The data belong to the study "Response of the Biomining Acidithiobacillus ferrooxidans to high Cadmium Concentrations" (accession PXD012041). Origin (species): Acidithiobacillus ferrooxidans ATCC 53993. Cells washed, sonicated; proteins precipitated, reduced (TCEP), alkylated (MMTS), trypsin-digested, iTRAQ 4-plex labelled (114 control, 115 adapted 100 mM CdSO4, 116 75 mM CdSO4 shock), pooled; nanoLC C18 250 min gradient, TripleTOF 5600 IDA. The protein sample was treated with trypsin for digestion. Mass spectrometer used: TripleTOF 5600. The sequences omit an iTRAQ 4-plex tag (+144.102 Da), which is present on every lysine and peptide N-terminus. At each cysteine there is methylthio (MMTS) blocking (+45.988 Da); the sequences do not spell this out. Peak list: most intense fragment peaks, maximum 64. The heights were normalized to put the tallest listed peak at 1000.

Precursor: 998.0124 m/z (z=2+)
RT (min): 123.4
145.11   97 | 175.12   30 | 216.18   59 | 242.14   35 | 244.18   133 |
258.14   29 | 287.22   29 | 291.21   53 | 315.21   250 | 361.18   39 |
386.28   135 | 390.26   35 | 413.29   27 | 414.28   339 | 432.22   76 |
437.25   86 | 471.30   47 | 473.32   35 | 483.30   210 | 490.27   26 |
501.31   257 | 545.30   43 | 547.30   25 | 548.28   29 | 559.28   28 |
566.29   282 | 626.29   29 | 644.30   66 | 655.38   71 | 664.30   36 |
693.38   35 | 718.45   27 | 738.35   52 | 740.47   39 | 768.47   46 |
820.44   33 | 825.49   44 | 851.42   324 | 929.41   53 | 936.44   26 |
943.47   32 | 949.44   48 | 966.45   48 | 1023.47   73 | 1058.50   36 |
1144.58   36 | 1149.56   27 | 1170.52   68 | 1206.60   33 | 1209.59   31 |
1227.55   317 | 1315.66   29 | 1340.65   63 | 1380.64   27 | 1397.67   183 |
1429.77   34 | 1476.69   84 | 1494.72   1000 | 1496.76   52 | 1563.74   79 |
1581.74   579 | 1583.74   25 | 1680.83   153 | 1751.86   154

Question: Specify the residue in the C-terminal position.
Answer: Arginine (R).

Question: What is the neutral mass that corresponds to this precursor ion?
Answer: Result 1994.010 Da; calc: (m/z − 1.00728) × 2.

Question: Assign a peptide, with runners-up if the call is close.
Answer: VAVSPGIGFGDLGDEYVR
Probability correct: 0.99
Could also be: n/a

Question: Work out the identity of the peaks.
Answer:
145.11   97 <?> | 175.12   30 <y1> | 216.18   59 <a1> | 242.14   35 <?> | 244.18   133 <b1> |
258.14   29 <?> | 287.22   29 <a2> | 291.21   53 <?> | 315.21   250 <b2> | 361.18   39 <?> |
386.28   135 <a3> | 390.26   35 <?> | 413.29   27 <?> | 414.28   339 <b3> | 432.22   76 <?> |
437.25   86 <y3> | 471.30   47 <?> | 473.32   35 <a4> | 483.30   210 <b4-H2O> | 490.27   26 <?> |
501.31   257 <b4> | 545.30   43 <?> | 547.30   25 <?> | 548.28   29 <y4-H2O> | 559.28   28 <?> |
566.29   282 <y4> | 626.29   29 <?> | 644.30   66 <?> | 655.38   71 <b6> | 664.30   36 <y5-NH3> |
693.38   35 <?> | 718.45   27 <?> | 738.35   52 <y6> | 740.47   39 <a7> | 768.47   46 <b7> |
820.44   33 <?> | 825.49   44 <b8> | 851.42   324 <y7> | 929.41   53 <?> | 936.44   26 <?> |
943.47   32 <?> | 949.44   48 <y8-NH3> | 966.45   48 <y8> | 1023.47   73 <y9> | 1058.50   36 <?> |
1144.58   36 <?> | 1149.56   27 <?> | 1170.52   68 <y10> | 1206.60   33 <?> | 1209.59   31 <?> |
1227.55   317 <y11> | 1315.66   29 <?> | 1340.65   63 <y12> | 1380.64   27 <y13-NH3> | 1397.67   183 <y13> |
1429.77   34 <b14> | 1476.69   84 <y14-H2O> | 1494.72   1000 <y14> | 1496.76   52 <?> | 1563.74   79 <y15-H2O> |
1581.74   579 <y15> | 1583.74   25 <?> | 1680.83   153 <y16> | 1751.86   154 <y17>